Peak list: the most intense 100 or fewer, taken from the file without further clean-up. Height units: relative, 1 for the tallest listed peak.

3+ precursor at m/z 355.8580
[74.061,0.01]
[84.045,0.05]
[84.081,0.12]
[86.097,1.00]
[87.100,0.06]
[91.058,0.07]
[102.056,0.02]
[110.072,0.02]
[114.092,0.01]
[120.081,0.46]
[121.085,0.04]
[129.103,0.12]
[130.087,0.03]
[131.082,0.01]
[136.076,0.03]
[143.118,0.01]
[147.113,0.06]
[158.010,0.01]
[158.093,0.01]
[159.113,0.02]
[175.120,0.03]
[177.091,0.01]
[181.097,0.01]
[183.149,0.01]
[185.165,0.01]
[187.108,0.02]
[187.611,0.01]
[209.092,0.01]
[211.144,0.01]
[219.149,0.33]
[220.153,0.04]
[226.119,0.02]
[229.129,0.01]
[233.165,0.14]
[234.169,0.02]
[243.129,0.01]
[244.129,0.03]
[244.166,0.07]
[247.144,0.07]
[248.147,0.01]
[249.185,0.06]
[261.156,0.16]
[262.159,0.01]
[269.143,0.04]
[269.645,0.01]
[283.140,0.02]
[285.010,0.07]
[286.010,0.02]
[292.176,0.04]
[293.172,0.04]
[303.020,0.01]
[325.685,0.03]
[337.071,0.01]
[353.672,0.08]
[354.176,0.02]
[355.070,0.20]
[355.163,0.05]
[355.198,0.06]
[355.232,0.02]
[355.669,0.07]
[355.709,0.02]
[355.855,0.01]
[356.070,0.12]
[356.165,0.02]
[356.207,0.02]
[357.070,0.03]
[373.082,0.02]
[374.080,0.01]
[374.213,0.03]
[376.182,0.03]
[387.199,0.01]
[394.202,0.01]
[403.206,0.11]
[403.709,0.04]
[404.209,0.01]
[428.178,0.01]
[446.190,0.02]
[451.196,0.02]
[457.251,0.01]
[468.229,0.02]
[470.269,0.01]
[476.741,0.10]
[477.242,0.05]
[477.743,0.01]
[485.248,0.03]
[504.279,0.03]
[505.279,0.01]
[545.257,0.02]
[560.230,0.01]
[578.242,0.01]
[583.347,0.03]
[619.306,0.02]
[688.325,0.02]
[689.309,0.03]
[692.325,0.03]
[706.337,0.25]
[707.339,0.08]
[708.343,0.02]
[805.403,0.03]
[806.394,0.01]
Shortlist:
* IFVSDKDNK [confident]
Modified residues: none; Calculated monoisotopic mass: 1064.5502 Da; Precursor error: +1.8 ppm; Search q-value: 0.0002; From protein: Uncharacterized protein (WBGene00273405, A0A4X3NWX7); Precursor neutral mass: 1064.552 Da; Order taken from the database: none
Peaks accounted for: 86.097: Imm-L/I, 120.081: Imm-F, 219.149: internal FV-CO, 706.337: y6, 261.156: b2, 233.165: a2, 129.103: y1-H2O, 84.081: Imm-K-NH3, 403.206: b7^2+, 476.741: y8^2+, 707.339: y6 M+1, 353.672: y6^2+, 247.144: internal FV, 147.113: y1, 87.100: Imm-L/I M+1, 477.242: y8^2+ M+1, 121.085: Imm-F M+1, 403.709: b7^2+ M+1, 220.153: internal FV-CO M+1, 504.279: y4, 805.403: b7, 689.309: y6-NH3, 376.182: y3, 244.129: y2-NH3, 130.087: y1-NH3, 446.190: internal SDKD, 688.325: y6-H2O, 159.113: internal VS-CO, 619.306: y5, 354.176: y6^2+ M+1, 187.108: internal VS, 468.229: y8-NH3^2+, 234.169: a2 M+1, 708.343: y6 M+2, 262.159: b2 M+1, 477.743: y8^2+ M+2, 404.209: b7^2+ M+2, 74.061: y1^2+, 355.855: prec^3+, 505.279: y4 M+1, 394.202: b7-H2O^2+, 248.147: internal FV M+1, 131.082: y2^2+

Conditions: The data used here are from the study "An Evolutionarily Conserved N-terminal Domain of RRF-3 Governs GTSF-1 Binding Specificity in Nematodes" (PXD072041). Organisms in this study: Caenorhabditis briggsae and Pristionchus pacificus. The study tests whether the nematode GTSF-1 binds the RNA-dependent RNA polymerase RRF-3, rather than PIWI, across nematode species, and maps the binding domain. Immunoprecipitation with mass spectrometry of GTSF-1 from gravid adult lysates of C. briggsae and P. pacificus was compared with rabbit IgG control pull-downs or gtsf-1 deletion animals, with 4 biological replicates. Gravid adult lysate immunoprecipitation; short SDS-PAGE run, in-gel trypsin digestion, StageTip desalting; nano-LC C18 94 min gradient on Q Exactive Plus, top 10 data-dependent acquisition, label-free quantification with MaxQuant. Sample details: material: whole animals (gravid adults); genotype: wild type; treatment: IgG control (rabbit IgG); time: adult; extract: immunoprecipitation. Enzymatic digestion was performed using trypsin. Mass spectrometer: Q Exactive Plus. Fragmentation method: HCD.